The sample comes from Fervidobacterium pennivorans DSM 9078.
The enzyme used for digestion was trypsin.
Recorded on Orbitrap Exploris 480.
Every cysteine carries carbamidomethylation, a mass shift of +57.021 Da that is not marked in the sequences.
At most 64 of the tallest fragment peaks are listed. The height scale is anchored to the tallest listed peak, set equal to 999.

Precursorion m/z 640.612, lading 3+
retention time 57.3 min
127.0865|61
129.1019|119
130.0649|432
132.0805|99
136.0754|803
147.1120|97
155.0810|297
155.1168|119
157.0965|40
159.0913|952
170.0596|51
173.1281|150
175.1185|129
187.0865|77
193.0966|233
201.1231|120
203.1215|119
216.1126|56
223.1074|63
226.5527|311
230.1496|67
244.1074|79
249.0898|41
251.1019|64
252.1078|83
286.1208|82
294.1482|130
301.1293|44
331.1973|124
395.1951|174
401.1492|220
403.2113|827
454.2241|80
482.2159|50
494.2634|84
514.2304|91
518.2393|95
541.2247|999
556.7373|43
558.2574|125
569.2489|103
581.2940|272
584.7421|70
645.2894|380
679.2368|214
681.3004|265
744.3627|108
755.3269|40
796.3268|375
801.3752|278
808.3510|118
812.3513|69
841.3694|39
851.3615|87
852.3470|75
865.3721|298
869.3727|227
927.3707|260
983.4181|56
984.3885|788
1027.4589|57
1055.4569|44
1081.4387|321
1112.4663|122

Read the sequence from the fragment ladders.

Precursor neutral mass is 1918.814 Da (m/z 640.612, charge state 3+).

y ladder as read from the C-terminus, with water plus a proton (19.018) as the base:
y1 147.1120: +128.0942 = K
y2 294.1482: +147.0362 = M(+15.99)
y3 395.1951: +101.0469 = T
y4 558.2574: +163.0623 = Y
y5 645.2894: +87.0320 = S
y6 808.3510: +163.0616 = Y
y7 865.3721: +57.0211 = G
What is left from the last y ion to MH+: 1054.45 = a gap of unknown composition

For the b series, read from the N-terminus and start from a proton (1.007):
b(n) 482.2159: +481.2086 = a gap of unknown composition
b(n) 569.2489: +87.0330 = S
b(n) 755.3269: +186.0780 = W
b(n) 812.3513: +57.0244 = G
b(n) 869.3727: +57.0214 = G
b(n) 1055.4569: +186.0842 = W
b(n) 1112.4663: +57.0094 = G

So far the sequence reads [481.2086 Da]SWGGWGYSYTM[Oxidation]K, with masses in place of the unread parts.

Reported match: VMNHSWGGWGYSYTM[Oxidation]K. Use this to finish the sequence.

481.2086: VMNH, 481.211 by calculation
Whole peptide: calculated 1918.813 Da, measured 1918.814.

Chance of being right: 0.99
Peak annotations:
- 129.1019: y1-H2O
- 136.0754: Y immonium
- 147.1120: y1
- 159.0913: W immonium
- 203.1215: a2
- 216.1126: internal WG-CO
- 223.1074: internal YS-CO
- 230.1496: y2-CH4SO
- 244.1074: internal WG
- 249.0898: internal TM[Oxidation]
- 251.1019: internal YS
- 252.1078: internal NH
- 294.1482: y2
- 301.1293: internal WGG
- 331.1973: y3-CH4SO
- 395.1951: y3
- 454.2241: a4
- 482.2159: b4
- 556.7373: b10^2
- 558.2574: y4
- 569.2489: b5
- 581.2940: y5-CH4SO
- 645.2894: y5
- 755.3269: b6
- 801.3752: y7-CH4SO
- 808.3510: y6
- 812.3513: b7
- 841.3694: a8
- 851.3615: b8-H2O
- 852.3470: b8-NH3
- 865.3721: y7
- 869.3727: b8
- 1027.4589: a9
- 1055.4569: b9
- 1112.4663: b10